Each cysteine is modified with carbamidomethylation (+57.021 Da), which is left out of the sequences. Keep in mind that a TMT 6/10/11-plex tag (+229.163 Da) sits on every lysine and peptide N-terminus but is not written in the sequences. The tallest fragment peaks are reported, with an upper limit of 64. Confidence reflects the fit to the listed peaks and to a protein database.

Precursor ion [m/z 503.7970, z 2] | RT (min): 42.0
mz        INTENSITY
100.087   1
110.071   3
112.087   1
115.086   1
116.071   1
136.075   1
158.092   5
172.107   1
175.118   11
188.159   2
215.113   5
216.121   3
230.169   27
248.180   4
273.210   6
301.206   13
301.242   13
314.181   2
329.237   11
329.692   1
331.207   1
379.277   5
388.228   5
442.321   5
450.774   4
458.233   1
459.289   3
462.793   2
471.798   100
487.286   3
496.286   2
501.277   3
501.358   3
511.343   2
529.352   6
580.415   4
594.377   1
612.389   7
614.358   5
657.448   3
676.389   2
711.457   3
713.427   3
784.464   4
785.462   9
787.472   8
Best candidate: VISM[Oxidation]VGR (98%)
PTMs: oxidation on M4; Molecular formula: C40[13C]4H80N11[15N]O12S; Mass error: -4.9 ppm; Matched intensity: 69%; Cleavages seen: 5 of 6; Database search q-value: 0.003; From protein: DNA polymerase delta catalytic subunit (Pold1, P52431); Protein's organism: Mus musculus; Order not fixed by the main ion series: V5-G6
Ion assignments: 112.087 (R-NH3 immonium) | 158.092 (y1-NH3) | 175.118 (y1) | 215.113 (y2-NH3) | 230.169 (cleaved tag) | 301.242 (a1) | 314.181 (y3-NH3) | 329.237 (b1) | 331.207 (y3) | 442.321 (b2) | 471.798 (prec-CH4SO^2) | 501.277 (y5-CH4SO) | 501.358 (a3) | 511.343 (b3-H2O) | 529.352 (b3) | 612.389 (b4-CH4SO) | 614.358 (y6-CH4SO) | 676.389 (b4) | 711.457 (b5-CH4SO)

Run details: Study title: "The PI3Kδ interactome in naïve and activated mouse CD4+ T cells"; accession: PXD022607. The sample under study is from Mus musculus. Sample conditions: material: CD4+ T cell blasts; extract: streptavidin affinity purification; mixed: p110δ-AviTag vs control pull-down, unstimulated vs TCR-stimulated. Digestion protease: trypsin. Mass spectrometer: Q Exactive Plus. Fragmentation method: HCD.